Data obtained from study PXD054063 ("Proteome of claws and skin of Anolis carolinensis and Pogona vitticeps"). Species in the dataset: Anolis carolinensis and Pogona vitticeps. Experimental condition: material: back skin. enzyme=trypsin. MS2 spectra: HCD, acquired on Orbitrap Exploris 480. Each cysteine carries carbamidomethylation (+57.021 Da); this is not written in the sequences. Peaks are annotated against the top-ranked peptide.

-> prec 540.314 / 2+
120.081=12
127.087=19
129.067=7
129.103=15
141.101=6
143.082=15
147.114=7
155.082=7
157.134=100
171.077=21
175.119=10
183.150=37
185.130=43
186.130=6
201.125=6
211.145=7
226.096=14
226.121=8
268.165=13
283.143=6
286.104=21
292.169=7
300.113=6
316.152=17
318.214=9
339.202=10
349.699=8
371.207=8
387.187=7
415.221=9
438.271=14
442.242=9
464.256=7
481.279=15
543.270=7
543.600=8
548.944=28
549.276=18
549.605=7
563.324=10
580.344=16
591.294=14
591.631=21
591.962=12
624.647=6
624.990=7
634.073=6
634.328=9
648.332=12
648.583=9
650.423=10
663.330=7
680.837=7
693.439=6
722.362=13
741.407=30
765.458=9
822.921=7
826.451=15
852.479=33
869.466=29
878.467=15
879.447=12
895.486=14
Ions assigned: 129.103 -> y(1)-H2O, 147.114 -> y(1), 157.134 -> a(2), 185.130 -> b(2), 186.130 -> b(2) isotope, 316.152 -> int LSD, 318.214 -> y(2), 387.187 -> b(4), 415.221 -> int SDIV, 464.256 -> y(3)-NH3, 481.279 -> y(3), 563.324 -> y(4)-NH3, 580.344 -> y(4), 693.439 -> y(5), 878.467 -> y(7)-NH3, 895.486 -> y(7)
Sequences that fit:
#1 ALSDIVYK[Carbamyl]K, high
Modified residues: carbamylation on K8
Chemical formula: C49H82N12O15
Explained intensity: 33%
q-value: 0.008